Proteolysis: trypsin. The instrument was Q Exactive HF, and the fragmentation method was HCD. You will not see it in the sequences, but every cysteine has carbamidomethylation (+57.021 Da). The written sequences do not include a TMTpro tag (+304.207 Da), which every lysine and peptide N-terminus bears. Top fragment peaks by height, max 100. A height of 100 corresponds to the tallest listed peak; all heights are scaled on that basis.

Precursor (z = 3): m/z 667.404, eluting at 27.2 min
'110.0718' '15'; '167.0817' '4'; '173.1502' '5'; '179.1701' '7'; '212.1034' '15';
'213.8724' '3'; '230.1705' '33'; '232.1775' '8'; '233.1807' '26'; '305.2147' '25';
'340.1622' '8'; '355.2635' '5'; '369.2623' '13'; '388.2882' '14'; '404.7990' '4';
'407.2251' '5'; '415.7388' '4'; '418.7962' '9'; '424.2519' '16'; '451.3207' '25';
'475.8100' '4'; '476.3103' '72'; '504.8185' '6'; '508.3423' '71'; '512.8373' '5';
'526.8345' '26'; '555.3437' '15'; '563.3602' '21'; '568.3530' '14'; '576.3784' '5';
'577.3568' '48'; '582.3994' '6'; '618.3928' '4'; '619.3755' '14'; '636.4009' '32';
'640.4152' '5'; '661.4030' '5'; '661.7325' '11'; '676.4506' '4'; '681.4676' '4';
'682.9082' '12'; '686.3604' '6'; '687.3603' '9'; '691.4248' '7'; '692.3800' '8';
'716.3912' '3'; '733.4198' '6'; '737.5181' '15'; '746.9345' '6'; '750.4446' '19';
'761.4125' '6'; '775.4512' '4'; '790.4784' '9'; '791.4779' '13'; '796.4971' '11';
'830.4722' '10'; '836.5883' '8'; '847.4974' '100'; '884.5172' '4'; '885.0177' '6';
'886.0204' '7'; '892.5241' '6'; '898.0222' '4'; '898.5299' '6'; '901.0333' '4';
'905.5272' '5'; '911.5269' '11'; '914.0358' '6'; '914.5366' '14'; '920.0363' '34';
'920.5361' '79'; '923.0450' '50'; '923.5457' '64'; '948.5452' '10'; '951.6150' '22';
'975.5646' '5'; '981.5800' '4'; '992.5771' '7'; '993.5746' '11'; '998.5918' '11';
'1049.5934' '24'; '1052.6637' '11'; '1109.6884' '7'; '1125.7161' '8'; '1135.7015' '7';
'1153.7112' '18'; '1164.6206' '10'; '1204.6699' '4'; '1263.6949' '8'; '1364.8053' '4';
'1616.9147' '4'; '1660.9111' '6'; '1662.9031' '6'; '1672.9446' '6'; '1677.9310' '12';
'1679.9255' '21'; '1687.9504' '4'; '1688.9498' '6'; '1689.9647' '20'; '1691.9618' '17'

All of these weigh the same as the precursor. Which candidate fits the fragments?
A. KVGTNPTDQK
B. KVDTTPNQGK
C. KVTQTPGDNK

Choose B, KVDTTPNQGK.

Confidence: firm
Fragment matches: 212.1034 is internal PN, 305.2147 is cleaved tag, 340.1622 is internal PNQ, 369.2623 is b1^2, 415.7388 is y5-17^2, 418.7962 is b2^2, 424.2519 is y5^2, 451.3207 is y1, 476.3103 is b3^2, 508.3423 is y2, 526.8345 is b4^2, 568.3530 is b5-18^2, 577.3568 is b5^2, 618.3928 is y3-18, 619.3755 is y3-17, 636.4009 is y3, 661.4030 is parent-18^3, 661.7325 is parent-17^3, 682.9082 is b7^2, 733.4198 is y4-17, 737.5181 is b1, 746.9345 is b8^2, 750.4446 is y4, 775.4512 is b9^2, 830.4722 is y5-17, 836.5883 is b2, 847.4974 is y5, 948.5452 is y6, 951.6150 is b3, 1049.5934 is y7, 1052.6637 is b4, 1125.7161 is a5, 1135.7015 is b5-18, 1153.7112 is b5, 1164.6206 is y8, 1263.6949 is y9, 1364.8053 is b7